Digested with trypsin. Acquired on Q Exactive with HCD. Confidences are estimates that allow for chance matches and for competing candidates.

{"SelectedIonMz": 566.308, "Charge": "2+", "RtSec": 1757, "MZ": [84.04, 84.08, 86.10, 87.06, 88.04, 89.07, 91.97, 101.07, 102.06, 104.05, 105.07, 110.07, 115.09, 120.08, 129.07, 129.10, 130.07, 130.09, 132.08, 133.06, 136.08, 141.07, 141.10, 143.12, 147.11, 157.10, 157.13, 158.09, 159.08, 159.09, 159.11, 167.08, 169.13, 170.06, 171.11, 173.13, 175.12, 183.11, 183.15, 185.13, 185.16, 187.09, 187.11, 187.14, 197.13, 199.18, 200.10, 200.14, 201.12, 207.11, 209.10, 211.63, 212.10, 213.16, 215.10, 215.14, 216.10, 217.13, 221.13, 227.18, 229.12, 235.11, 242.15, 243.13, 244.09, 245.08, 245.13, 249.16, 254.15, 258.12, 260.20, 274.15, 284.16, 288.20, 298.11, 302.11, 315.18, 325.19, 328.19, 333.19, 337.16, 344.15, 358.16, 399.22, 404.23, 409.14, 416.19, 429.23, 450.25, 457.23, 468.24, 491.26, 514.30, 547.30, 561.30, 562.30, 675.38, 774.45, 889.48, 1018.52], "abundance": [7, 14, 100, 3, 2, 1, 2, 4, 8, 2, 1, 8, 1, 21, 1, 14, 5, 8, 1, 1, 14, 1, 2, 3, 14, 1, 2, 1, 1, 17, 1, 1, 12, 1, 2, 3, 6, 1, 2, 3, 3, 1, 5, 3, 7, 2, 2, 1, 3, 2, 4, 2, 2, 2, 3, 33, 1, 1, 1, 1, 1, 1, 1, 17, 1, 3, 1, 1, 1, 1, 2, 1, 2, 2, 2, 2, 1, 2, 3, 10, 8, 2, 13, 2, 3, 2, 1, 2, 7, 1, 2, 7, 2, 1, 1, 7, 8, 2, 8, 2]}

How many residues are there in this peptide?
The peptide is 10 residues long.

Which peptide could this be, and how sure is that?
LEDVLASAWK
Confidence: 0.99

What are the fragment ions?
imm. E-H2O (84.04), imm. K-NH3 (84.08), imm. L/I (86.10), imm. D (88.04), imm. E (102.06), y1-H2O (129.10), y1-NH3 (130.09), int. AS-H2O (141.07), y1 (147.11), int. LA-CO (157.13), int. AS (159.08), imm. W (159.09), int. LA (185.13), int. VL-CO (185.16), int. DV-CO (187.11), int. VL (213.16), int. DV (215.10), a2 (215.14), b2 (243.13), int. ED (245.08), int. AW (258.12), y2-H2O (315.18), int. DVL (328.19), y2 (333.19), int. EDV (344.15), b3 (358.16), int. DVLA (399.22), y3 (404.23), int. ASAW (416.19), a4 (429.23), b4 (457.23), y4 (491.26), y5 (562.30), y6 (675.38), y7 (774.45), y8 (889.48), y9 (1018.52)

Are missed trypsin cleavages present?
Missed sites: 0.